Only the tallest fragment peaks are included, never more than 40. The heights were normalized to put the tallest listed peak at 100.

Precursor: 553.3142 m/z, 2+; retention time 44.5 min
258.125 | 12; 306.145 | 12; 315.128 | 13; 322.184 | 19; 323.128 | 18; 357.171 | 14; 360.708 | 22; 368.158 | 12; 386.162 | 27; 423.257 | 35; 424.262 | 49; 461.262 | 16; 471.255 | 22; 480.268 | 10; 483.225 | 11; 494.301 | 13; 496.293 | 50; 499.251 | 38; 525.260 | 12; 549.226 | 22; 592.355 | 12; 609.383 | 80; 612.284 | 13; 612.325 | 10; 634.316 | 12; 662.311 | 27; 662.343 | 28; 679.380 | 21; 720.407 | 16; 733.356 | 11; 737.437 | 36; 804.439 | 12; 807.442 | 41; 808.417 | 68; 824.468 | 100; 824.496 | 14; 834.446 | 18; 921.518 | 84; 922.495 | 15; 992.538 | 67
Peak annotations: 423.26 y3 +YIK | 494.30 y4 +A | 679.38 y6 +NA | 808.42 y7 +E | 921.52 y8 +I | 461.26 y8++ | 992.54 y9 +A | 612.33 b6 | 662.34 y6-NH3 | 306.15 int(AAY) | 315.13 int(ENA)
Best match: IAIENAAYIK
Match confidence: high, 99%
Elemental formula: C51H84N12O15
Bonds covered: 6 of 9
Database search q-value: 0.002
Precursor neutral mass: 1104.614 Da
Residues the ladder does not order: N5-A6, Y8-K10

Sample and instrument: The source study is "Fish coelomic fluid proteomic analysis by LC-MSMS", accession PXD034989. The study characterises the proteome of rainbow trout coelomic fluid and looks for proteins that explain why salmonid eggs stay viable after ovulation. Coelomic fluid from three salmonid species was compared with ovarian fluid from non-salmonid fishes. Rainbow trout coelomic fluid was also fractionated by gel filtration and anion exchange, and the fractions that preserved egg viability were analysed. Digestion was done with trypsin. Acquired on timsTOF Pro.